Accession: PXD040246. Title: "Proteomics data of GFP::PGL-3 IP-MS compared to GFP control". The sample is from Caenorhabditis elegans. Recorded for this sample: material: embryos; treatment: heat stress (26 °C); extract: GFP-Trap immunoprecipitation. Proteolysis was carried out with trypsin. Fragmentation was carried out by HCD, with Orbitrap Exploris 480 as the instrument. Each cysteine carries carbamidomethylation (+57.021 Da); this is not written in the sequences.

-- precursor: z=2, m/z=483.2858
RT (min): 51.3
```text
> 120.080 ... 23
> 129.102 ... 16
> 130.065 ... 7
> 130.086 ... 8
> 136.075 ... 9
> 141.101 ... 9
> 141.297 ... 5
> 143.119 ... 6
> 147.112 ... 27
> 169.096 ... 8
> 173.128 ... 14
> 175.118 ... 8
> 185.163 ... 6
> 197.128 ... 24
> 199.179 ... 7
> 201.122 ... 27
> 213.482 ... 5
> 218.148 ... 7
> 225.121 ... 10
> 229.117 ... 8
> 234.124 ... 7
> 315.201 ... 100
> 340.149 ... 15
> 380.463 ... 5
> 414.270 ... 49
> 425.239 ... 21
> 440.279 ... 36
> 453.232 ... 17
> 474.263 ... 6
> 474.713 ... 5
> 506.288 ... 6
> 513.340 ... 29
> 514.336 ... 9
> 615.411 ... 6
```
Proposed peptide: [Gln->pyro-Glu]-QLDLVVPAK
Estimated probability: 0.99
Modified residues: cyclisation to pyroglutamate on the N-terminus; Precursor mass error: -2.4 ppm; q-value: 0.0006; Precursor neutral mass: 964.557 Da; Residues whose order the peaks leave open: Q1-L2
Assigned peaks: y1 at 147.112, y2 at 218.148, y3 at 315.201, y4 at 414.270, y5 at 513.340, b2 at 225.121, b3 at 340.149, b4 at 453.232, y1-H2O at 129.102, y1-NH3 at 130.086, y2-NH3 at 201.122, a2 at 197.128, a4 at 425.239, PA-CO internal at 141.101, PA internal at 169.096, LD internal at 229.117